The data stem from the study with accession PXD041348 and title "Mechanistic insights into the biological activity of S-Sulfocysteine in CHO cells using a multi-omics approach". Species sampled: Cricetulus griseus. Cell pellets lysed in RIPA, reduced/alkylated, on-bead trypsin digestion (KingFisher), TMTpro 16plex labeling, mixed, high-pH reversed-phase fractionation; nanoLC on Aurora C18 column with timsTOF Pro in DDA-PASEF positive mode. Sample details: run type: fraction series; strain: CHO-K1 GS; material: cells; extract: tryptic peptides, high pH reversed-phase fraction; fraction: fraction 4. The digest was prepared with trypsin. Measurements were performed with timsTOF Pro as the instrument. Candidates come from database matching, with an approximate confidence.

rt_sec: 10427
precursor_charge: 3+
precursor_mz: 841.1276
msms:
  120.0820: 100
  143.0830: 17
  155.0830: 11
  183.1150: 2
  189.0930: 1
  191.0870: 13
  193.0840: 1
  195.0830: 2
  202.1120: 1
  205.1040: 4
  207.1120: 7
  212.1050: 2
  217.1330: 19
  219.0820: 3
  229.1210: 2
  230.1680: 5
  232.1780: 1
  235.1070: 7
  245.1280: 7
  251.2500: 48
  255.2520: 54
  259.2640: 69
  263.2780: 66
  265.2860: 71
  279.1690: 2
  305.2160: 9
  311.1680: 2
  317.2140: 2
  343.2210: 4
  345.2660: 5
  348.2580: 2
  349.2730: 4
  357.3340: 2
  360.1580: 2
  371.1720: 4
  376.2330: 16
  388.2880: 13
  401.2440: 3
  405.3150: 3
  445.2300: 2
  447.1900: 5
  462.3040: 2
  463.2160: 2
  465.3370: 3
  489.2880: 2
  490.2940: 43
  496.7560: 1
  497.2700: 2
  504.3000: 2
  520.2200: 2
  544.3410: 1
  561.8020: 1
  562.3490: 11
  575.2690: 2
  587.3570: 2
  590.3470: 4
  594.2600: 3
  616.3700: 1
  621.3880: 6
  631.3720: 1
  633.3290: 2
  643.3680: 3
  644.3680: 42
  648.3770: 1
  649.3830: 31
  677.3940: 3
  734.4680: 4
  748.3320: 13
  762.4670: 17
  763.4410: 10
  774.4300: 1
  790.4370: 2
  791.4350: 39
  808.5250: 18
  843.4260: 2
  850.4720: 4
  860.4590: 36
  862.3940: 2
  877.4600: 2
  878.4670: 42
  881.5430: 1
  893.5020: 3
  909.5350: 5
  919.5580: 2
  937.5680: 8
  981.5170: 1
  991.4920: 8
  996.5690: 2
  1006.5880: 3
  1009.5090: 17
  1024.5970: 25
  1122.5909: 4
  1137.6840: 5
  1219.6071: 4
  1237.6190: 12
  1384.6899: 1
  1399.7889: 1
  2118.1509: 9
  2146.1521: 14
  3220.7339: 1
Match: [TMTpro]-ANPGFSMLDFLSEK[TMTpro]PFI
Chance of being right: 99%
Could also be: nothing close
Molecular formula: C106[13C]14H183N21[15N]4O31S | Monoisotopic mass: 2520.3584 Da | Error: +1.0 ppm | Explained intensity: 48% | Bonds covered: 13 of 16 | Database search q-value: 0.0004 | Species: Cricetulus griseus | Precursor neutral mass: 2520.361 Da | Peptide ends: one end was not made by the enzyme | Residues whose order the peaks leave open: A1-N2, P3-G4, F16-I17
Identified fragments: immonium F = 120.0820, y2 = 279.1690, cleaved tag = 305.2160, a1 = 348.2580, internal MLD = 360.1580, internal SMLD = 447.1900, a2 = 462.3040, internal DFLS = 463.2160, b2 = 490.2940, internal PGFSM = 520.2200, a4 = 616.3700, internal SEK[TMTpro]-18 = 631.3720, b4 = 644.3680, internal SEK[TMTpro] = 649.3830, internal LSEK[TMTpro] = 762.4670, a5 = 763.4410, b5 = 791.4350, y4 = 808.5250, a6 = 850.4720, b6-18 = 860.4590, b6 = 878.4670, y5-18 = 919.5580, y5 = 937.5680, a7 = 981.5170, b7-18 = 991.4920, y6-18 = 1006.5880, b7 = 1009.5090, y6 = 1024.5970, b8 = 1122.5909, y7 = 1137.6840, b9-18 = 1219.6071, b9 = 1237.6190, b10 = 1384.6899, y9 = 1399.7889, a14 = 2118.1509, b14 = 2146.1521